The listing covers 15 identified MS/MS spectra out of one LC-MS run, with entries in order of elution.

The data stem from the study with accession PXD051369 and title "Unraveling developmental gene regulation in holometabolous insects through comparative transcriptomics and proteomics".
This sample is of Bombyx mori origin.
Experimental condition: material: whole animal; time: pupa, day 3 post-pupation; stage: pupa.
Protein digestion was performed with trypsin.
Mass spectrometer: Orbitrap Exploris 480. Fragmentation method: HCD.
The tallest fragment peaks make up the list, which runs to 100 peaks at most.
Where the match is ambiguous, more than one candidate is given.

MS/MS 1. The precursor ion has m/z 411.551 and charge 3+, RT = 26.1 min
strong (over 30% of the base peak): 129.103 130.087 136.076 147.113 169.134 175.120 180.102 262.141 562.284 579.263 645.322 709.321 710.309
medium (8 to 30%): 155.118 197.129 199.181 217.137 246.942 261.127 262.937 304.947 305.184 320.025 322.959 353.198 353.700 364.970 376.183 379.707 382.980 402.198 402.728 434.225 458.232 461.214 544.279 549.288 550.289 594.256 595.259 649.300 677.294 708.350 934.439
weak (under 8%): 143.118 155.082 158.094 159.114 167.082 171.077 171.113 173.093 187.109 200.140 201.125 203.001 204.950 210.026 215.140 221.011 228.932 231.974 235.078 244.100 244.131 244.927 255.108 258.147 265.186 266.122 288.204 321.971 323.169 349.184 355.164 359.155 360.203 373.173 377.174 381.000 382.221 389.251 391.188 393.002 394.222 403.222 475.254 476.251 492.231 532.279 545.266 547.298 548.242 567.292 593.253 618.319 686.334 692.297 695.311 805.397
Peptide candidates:
#1 VAKEEEIESAK (90%)
Observed mass: 1231.631 Da
Peak assignments: 129.103 is y1-H2O; 147.113 is y1; 130.087 is y1-NH3; 934.439 is y8; 434.225 is y4; 305.184 is y3; 143.118 is a2; 200.140 is y2-H2O; 201.125 is y2-NH3; 686.334 is b6; 567.292 is y10++; 171.113 is b2; 805.397 is y7

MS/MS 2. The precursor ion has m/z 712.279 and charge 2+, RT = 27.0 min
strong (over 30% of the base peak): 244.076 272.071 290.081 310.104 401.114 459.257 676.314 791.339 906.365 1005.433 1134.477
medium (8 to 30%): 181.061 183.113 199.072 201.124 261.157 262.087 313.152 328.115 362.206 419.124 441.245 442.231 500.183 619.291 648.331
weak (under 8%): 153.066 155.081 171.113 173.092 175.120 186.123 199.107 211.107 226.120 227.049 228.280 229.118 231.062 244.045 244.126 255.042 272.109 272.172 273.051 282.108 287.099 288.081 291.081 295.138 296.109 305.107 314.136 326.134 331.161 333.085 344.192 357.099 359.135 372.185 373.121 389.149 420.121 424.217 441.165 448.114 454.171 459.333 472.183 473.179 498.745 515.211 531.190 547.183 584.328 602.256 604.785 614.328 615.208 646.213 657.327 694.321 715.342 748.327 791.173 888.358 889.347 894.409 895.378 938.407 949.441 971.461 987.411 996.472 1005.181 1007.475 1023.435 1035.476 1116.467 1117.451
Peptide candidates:
#1 EC(+57.02)EVDDGC(+57.02)PTNK (99%)
Observed mass: 1422.543 Da
Peak assignments: 459.257 is y4; 906.365 is y8; 272.071 is b2-H2O; 401.114 is b3-H2O; 1005.433 is y9; 290.081 is b2; 791.339 is y7; 676.314 is y6; 1134.477 is y10; 261.157 is y2; 442.231 is y4-NH3; 419.124 is b3; 441.245 is y4-H2O; 262.087 is a2; 313.152 is PTN internal; 362.206 is y3; 619.291 is y5; 201.124 is EV-CO internal; 500.183 is b4-H2O; 1116.467 is y10-H2O; 888.358 is y8-H2O; 889.347 is y8-NH3; 448.114 is DDGC(+57.02) internal; 1117.451 is y10-NH3; 333.085 is DGC(+57.02) internal; 199.107 is PT internal; 211.107 is EV-H2O internal; 171.113 is PT-CO internal; 389.149 is C(+57.02)EV internal; 229.118 is EV internal; 615.208 is b5-H2O; 344.192 is y3-H2O; 473.179 is C(+57.02)PTN internal; 231.062 is DD internal

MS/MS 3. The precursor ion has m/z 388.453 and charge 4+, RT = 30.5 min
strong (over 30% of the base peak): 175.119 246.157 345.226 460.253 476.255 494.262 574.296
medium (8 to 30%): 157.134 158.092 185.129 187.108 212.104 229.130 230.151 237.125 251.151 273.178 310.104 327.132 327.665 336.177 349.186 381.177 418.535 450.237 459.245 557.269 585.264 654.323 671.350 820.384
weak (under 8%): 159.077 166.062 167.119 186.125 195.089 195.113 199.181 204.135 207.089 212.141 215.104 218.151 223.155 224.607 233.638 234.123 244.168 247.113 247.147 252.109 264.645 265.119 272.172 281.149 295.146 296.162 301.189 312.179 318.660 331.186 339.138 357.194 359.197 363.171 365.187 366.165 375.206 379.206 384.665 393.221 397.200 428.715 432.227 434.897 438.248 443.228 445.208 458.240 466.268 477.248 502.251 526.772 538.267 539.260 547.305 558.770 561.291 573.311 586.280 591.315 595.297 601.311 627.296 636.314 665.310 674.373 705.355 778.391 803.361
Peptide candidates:
#1 ALLHNSHLYHM(+15.99)AK (90%)
Observed mass: 1549.783 Da
Peak assignments: 157.134 is a2; 185.129 is b2; 418.535 is y10+++; 167.119 is b2-H2O; 595.297 is y10-CH4SO++; 502.251 is y4; 665.310 is y5; 601.311 is y5-CH4SO; 627.296 is y10++; 526.772 is y9-CH4SO++; 558.770 is y9++; 778.391 is y6; 438.248 is y4-CH4SO; 218.151 is y2; 301.189 is y3-CH4SO; 365.187 is y3
Further peaks fit a co-eluting peptide: KTYTPNDVAR, charge 3, m/z 388.87; its peaks: 175.119 is y1; 230.151 is b2; 246.157 is y2; 345.226 is y3; 460.253 is y4; 494.262 is b4; 574.296 is y5; 591.315 is b5; 671.350 is y6; 705.355 is b6; 820.384 is b7

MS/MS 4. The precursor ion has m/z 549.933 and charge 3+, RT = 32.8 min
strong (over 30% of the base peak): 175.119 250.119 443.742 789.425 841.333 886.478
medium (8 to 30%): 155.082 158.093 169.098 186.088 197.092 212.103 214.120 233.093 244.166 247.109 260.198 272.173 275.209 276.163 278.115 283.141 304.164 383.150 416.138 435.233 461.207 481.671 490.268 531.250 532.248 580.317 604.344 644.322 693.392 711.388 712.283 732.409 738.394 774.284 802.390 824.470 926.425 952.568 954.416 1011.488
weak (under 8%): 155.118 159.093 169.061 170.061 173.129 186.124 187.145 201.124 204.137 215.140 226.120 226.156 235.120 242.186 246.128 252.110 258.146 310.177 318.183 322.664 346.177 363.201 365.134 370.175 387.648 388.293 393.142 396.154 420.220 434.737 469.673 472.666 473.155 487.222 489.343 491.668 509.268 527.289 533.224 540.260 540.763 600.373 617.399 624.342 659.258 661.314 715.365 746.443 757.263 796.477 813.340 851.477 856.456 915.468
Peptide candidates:
#1 MNHFEDQEQTIKK (90%)
Observed mass: 1646.777 Da
Peak assignments: 275.209 is y2; 774.284 is b6; 383.150 is b3; 489.343 is y4; 600.373 is y5-NH3; 746.443 is y6; 387.648 is b6++; 757.263 is b6-NH3; 659.258 is b5; 388.293 is y3; 617.399 is y5

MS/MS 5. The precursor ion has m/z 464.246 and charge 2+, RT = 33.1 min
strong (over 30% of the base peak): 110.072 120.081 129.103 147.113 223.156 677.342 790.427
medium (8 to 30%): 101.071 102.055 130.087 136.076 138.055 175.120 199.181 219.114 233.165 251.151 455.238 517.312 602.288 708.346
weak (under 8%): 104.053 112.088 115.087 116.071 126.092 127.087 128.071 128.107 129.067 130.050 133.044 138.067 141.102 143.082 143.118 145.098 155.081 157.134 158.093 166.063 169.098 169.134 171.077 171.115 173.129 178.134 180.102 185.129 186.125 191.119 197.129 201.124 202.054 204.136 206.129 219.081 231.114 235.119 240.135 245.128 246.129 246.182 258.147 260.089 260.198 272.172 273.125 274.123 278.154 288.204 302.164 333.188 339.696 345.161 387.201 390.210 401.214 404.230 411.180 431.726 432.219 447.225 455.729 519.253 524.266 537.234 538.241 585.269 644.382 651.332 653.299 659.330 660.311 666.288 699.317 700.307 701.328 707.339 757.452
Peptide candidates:
#1 HLC(+57.02)IAASR (99%)
Observed mass: 926.477 Da
Peak assignments: 110.072 is immonium H; 677.342 is y6; 223.156 is a2; 790.427 is y7; 251.151 is b2; 175.120 is y1; 517.312 is y5; 455.238 is precursor-H2O++; 112.088 is immonium R-NH3; 404.230 is y4; 158.093 is y1-NH3; 660.311 is y6-NH3; 345.161 is C(+57.02)IA internal; 245.128 is y2-NH3; 133.044 is immonium C(cam); 333.188 is y3; 659.330 is y6-H2O; 455.729 is precursor-NH3++; 524.266 is b4; 411.180 is b3; 387.201 is y4-NH3

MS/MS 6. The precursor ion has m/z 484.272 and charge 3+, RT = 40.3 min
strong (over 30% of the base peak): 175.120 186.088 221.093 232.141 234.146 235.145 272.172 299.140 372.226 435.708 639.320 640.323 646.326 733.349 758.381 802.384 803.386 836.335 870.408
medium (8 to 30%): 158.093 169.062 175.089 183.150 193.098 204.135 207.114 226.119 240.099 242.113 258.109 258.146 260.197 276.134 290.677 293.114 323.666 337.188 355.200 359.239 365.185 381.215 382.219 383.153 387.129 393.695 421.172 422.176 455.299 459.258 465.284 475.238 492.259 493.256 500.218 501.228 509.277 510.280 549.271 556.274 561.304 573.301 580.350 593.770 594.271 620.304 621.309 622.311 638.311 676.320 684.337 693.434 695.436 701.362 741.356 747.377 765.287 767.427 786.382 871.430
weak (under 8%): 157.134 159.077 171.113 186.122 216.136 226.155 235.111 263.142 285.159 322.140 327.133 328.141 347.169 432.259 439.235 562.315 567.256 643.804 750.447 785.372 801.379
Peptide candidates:
#1 KPGSLPIGQNSPQK (99%)
Observed mass: 1449.794 Da
Peak assignments: 758.381 is y7; 372.226 is y3; 573.301 is y5; 741.356 is y7-NH3; 459.258 is y4; 290.677 is b6++; 355.200 is y3-NH3; 580.350 is b6; 693.434 is b7; 465.284 is b5-H2O; 684.337 is y6-NH3; 556.274 is y5-NH3; 701.362 is y6; 258.146 is y2-NH3; 226.155 is b2; 750.447 is b8

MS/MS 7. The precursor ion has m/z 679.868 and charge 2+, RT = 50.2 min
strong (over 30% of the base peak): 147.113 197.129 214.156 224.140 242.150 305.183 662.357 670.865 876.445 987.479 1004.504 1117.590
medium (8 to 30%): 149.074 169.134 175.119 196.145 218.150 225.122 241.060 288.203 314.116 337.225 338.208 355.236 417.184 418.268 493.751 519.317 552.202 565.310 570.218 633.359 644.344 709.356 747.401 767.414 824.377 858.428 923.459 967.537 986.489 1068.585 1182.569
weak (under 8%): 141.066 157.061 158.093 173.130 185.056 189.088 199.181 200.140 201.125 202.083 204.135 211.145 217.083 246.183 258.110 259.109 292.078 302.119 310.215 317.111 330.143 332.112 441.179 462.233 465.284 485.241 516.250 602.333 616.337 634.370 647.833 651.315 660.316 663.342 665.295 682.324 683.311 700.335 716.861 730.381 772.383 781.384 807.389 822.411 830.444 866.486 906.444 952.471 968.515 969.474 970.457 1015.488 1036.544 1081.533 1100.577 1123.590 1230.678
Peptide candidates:
#1 QLIQENNTLSAK (99%)
Observed mass: 1357.721 Da
Peak assignments: 214.156 is a2; 242.150 is b2; 876.445 is y8; 1004.504 is y9; 1117.590 is y10; 987.479 is y9-NH3; 305.183 is y3; 147.113 is y1; 224.140 is b2-H2O; 670.865 is precursor-H2O++; 747.401 is y7; 355.236 is b3; 218.150 is y2; 418.268 is y4; 709.356 is b6-NH3; 225.122 is b2-NH3; 493.751 is y9-H2O++; 338.208 is b3-NH3; 923.459 is b8-H2O; 519.317 is y5; 858.428 is y8-H2O; 986.489 is y9-H2O; 337.225 is b3-H2O; 633.359 is y6; 616.337 is y6-NH3; 258.110 is QE internal; 200.140 is y2-H2O; 822.411 is b7-H2O; 465.284 is b4-H2O; 730.381 is y7-NH3; 1036.544 is b9-H2O; 485.241 is IQEN internal; 330.143 is NNT internal; 1230.678 is y11; 201.125 is y2-NH3

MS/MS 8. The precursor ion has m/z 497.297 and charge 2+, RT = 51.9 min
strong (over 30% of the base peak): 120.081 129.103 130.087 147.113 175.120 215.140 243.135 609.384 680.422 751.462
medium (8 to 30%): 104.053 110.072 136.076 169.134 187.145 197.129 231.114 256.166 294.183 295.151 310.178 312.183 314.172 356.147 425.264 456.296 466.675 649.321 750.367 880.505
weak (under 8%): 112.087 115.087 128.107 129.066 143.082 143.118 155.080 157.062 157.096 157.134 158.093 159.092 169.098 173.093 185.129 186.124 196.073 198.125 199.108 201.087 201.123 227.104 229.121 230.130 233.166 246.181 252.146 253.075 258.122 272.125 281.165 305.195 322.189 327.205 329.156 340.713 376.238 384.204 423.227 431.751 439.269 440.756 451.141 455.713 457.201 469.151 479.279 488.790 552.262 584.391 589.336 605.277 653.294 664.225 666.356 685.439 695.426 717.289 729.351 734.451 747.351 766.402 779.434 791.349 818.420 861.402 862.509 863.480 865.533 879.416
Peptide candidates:
#1 LEAALALHR (99%)
Observed mass: 992.579 Da
Peak assignments: 751.462 is y7; 215.140 is a2; 243.135 is b2; 175.120 is y1; 680.422 is y6; 609.384 is y5; 880.505 is y8; 314.172 is b3; 425.264 is y3; 110.072 is immonium H; 312.183 is y2; 295.151 is y2-NH3; 256.166 is AAL internal; 272.125 is EAA internal; 305.195 is y5++; 115.087 is AA-CO internal; 327.205 is AALA internal; 158.093 is y1-NH3; 185.129 is AL internal; 479.279 is y4-NH3; 157.134 is AL-CO internal; 431.751 is y8-H2O++; 322.189 is ALH internal; 143.082 is AA internal; 340.713 is y6++; 376.238 is y7++; 201.087 is EA internal; 863.480 is y8-NH3; 173.093 is EA-CO internal; 488.790 is precursor-NH3++; 112.087 is immonium R-NH3; 440.756 is y8++
Further peaks fit a co-eluting peptide: IETPEEFK, charge 2, m/z 496.75; its peaks: 147.113 is y1; 294.183 is y2; 423.227 is y3; 649.321 is y5; 750.367 is y6; 879.416 is y7

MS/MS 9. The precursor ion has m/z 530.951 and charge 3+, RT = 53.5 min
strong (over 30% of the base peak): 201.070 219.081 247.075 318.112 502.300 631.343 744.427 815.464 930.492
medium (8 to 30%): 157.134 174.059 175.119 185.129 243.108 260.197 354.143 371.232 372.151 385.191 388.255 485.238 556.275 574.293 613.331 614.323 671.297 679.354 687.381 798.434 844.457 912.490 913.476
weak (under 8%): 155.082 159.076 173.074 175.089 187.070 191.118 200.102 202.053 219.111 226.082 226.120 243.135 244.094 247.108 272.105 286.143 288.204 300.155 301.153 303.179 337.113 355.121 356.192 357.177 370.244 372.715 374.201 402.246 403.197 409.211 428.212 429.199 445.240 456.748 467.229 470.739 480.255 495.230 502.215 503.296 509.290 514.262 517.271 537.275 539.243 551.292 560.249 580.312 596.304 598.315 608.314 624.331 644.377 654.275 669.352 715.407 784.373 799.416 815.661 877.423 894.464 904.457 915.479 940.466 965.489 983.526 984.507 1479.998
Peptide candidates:
#1 AGAASHLAPQLGDVQR (90%)
Observed mass: 1589.831 Da
Peak assignments: 574.293 is y5; 687.381 is y6; 679.354 is b8; 175.119 is y1; 912.490 is y8; 556.275 is y5-H2O; 402.246 is y3; 608.314 is b7; 904.457 is b10; 983.526 is y9; 517.271 is y4; 456.748 is y8++; 495.230 is b6; 303.179 is y2; 200.102 is b3
Further peaks fit a co-eluting peptide: MDALENQLK, charge 2, m/z 531.27; its peaks: 247.075 is b2; 260.197 is y2; 318.112 is b3; 388.255 is y3; 502.300 is y4; 631.343 is y5; 744.427 is y6; 815.464 is y7; 930.492 is y8

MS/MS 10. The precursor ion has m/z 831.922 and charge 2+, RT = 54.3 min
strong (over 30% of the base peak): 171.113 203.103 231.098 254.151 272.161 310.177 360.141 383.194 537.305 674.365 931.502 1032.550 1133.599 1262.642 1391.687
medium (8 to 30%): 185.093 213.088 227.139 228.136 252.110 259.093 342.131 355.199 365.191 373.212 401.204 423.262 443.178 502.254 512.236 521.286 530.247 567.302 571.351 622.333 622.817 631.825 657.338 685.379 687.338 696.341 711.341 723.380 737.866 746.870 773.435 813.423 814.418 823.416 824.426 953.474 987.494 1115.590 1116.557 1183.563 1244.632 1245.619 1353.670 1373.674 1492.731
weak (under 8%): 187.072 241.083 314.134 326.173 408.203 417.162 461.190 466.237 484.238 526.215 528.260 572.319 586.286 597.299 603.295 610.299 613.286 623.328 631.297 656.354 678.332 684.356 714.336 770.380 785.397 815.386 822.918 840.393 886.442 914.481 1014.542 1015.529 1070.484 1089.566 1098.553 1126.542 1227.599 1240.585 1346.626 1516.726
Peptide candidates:
#1 GITEETTTGVHNLYK (99%)
Observed mass: 1661.829 Da
Peak assignments: 1133.599 is y10; 231.098 is TE internal; 1032.550 is y9; 1262.642 is y11; 931.502 is y8; 674.365 is y5; 171.113 is b2; 272.161 is b3; 203.103 is TT internal; 254.151 is b3-H2O; 310.177 is y2; 360.141 is TEE internal; 537.305 is y4; 1391.687 is y12; 383.194 is b4-H2O; 1492.731 is y13; 213.088 is TE-H2O internal; 746.870 is y13++; 1244.632 is y11-H2O; 1245.619 is y11-NH3; 342.131 is TEE-H2O internal; 423.262 is y3; 773.435 is y6; 401.204 is b4; 813.423 is y7-NH3; 512.236 is b5-H2O; 185.093 is TT-H2O internal; 259.093 is EE internal; 502.254 is a5; 252.110 is HN internal; 737.866 is y13-H2O++; 631.825 is y11++; 696.341 is y12++; 657.338 is y5-NH3; 1373.674 is y12-H2O; 1115.590 is y10-H2O; 823.416 is precursor-NH3++; 1353.670 is b13; 373.212 is a4; 530.247 is b5; 622.817 is y11-H2O++; 687.338 is y12-H2O++; 567.302 is y10++; 228.136 is NL internal; 1240.585 is b12; 528.260 is HNLY internal; 461.190 is TEET internal; 613.286 is b6-H2O; 1098.553 is a11; 822.918 is precursor-H2O++; 1014.542 is y9-H2O; 714.336 is b7-H2O; 1015.529 is y9-NH3; 408.203 is GVHN internal; 1126.542 is b11; 631.297 is b6; 914.481 is y8-NH3; 815.386 is b8-H2O; 241.083 is EE-H2O internal; 1516.726 is b14

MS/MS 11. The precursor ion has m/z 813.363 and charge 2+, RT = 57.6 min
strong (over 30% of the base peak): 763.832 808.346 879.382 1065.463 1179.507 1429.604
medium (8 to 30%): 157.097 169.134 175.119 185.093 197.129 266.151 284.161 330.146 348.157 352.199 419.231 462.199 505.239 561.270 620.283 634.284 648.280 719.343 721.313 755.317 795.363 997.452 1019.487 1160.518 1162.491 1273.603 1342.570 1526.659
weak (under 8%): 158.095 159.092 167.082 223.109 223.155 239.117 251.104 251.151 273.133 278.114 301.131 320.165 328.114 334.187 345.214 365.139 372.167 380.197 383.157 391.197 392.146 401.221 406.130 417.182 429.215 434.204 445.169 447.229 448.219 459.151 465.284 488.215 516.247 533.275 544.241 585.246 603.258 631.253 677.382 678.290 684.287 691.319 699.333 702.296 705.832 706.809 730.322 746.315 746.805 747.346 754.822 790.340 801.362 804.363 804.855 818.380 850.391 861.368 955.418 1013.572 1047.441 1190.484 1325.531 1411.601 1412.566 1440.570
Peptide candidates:
#1 VPSYNWASSEGGSER (99%)
Observed mass: 1624.711 Da
Peak assignments: 879.382 is y9; 808.346 is y8; 1179.507 is y11; 1065.463 is y10; 1429.604 is y13; 763.832 is y14++; 1342.570 is y12; 169.134 is a2; 755.317 is y14-NH3++; 721.313 is y7; 505.239 is y5; 185.093 is PS internal; 462.199 is PSYN internal; 197.129 is b2; 175.119 is y1; 284.161 is b3; 348.157 is PSY internal; 330.146 is PSY-H2O internal; 561.270 is b5; 1526.659 is y14; 419.231 is a4; 648.280 is PSYNW internal; 634.284 is y6; 157.097 is PS-CO internal; 266.151 is b3-H2O; 804.855 is precursor-NH3++; 167.082 is PS-H2O internal; 747.346 is b6; 754.822 is y14-H2O++; 1412.566 is y13-NH3; 861.368 is y9-H2O; 159.092 is immonium W; 223.109 is SY-CO internal; 804.363 is precursor-H2O++; 278.114 is YN internal; 301.131 is NW internal; 448.219 is y4; 447.229 is b4; 429.215 is b4-H2O; 1411.601 is y13-H2O; 544.241 is b5-NH3; 790.340 is y8-H2O; 533.275 is a5; 251.104 is SY internal; 730.322 is b6-NH3; 372.167 is NWA internal; 801.362 is b7-NH3; 488.215 is y5-NH3; 818.380 is b7; 158.095 is y1-NH3; 391.197 is y3

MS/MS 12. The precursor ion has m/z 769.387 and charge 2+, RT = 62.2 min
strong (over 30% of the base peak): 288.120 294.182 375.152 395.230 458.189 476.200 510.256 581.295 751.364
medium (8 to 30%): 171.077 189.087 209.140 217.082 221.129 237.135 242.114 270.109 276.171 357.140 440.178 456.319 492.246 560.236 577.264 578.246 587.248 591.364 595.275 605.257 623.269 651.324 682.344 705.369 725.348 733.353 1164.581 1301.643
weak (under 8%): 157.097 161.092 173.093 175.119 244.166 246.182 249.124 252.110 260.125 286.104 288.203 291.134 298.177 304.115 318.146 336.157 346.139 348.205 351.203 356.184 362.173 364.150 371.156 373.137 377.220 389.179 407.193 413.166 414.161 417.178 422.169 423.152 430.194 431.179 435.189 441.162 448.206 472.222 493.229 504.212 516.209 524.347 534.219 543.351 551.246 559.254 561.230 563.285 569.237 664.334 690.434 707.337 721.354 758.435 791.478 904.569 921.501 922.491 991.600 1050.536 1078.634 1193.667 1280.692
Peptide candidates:
#1 HVHNEYGLWNLR (90%)
Observed mass: 1536.759 Da
Peak assignments: 1301.643 is y10; 209.140 is a2; 237.135 is b2; 1164.581 is y9; 651.324 is y10++; 356.184 is b3-H2O; 1050.536 is y8; 921.501 is y7; 175.119 is y1; 758.435 is y6; 288.203 is y2

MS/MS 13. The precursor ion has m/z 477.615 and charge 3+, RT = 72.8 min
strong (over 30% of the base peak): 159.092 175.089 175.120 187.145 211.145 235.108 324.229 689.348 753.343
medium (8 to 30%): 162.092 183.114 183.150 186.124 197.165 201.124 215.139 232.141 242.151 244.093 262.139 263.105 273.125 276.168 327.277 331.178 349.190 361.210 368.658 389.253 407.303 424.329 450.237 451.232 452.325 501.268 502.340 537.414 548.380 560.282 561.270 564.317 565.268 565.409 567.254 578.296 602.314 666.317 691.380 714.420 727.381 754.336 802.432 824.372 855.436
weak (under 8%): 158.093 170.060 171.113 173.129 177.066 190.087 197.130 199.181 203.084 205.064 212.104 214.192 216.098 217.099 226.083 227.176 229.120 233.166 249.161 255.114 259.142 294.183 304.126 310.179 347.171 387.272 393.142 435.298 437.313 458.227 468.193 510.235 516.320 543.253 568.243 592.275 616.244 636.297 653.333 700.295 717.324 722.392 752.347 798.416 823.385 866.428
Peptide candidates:
#1 KIPLIISTGM(+15.99)VDK (90%)
Observed mass: 1429.823 Da
Peak assignments: 753.343 is y7; 689.348 is y7-CH4SO; 537.414 is a5; 565.409 is b5; 452.325 is b4; 565.268 is y5; 666.317 is y6; 501.268 is y5-CH4SO; 602.314 is y6-CH4SO; 262.139 is y2; 548.380 is b5-NH3; 361.210 is y3; 424.329 is a4; 802.432 is y8-CH4SO; 866.428 is y8; 214.192 is a2; 435.298 is b4-NH3

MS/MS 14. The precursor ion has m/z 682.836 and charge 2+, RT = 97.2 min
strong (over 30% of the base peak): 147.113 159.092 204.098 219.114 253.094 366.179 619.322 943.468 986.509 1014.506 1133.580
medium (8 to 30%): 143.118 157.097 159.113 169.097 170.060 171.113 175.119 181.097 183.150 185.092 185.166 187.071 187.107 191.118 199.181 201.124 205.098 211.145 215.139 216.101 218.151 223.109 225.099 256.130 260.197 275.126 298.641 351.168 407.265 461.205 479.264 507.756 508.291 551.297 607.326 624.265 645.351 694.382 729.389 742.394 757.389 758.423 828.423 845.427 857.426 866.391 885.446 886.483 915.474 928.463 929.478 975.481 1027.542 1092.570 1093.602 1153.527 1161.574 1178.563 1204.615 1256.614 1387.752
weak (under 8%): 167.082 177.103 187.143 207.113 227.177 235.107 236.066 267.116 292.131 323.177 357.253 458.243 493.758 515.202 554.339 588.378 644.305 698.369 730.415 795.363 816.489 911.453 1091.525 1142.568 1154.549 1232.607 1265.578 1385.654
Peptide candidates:
#1 VSSYADGMFFIK (90%)
Observed mass: 1363.657 Da
Peak assignments: 147.113 is y1; 928.463 is y8; 159.113 is a2; 187.107 is b2; 857.426 is y7; 742.394 is y6; 169.097 is b2-H2O; 256.130 is b3-H2O; 1178.563 is y10; 260.197 is y2; 407.265 is y3; 1265.578 is y11; 554.339 is y4; 1091.525 is y9

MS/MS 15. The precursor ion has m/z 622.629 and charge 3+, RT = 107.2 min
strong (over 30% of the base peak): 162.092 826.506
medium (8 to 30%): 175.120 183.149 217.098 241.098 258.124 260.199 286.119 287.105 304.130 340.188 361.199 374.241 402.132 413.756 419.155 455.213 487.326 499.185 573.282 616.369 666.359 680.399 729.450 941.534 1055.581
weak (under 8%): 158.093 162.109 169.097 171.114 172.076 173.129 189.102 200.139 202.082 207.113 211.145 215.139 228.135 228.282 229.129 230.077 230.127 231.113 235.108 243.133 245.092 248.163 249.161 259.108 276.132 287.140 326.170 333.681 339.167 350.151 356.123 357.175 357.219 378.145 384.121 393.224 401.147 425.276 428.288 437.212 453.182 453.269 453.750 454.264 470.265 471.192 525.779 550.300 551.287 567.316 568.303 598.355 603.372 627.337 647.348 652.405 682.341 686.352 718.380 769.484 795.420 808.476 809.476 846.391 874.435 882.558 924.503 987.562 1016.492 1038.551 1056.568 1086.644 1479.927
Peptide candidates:
#1 YAAAC(+57.02)AELGLC(+57.02)LPDWR (90%)
Observed mass: 1864.865 Da
Peak assignments: 217.098 is b2-H2O; 361.199 is y2; 175.120 is y1; 573.282 is y4; 207.113 is a2; 846.391 is y6; 1016.492 is y8; 287.140 is y4++; 686.352 is y5; 235.108 is b2; 158.093 is y1-NH3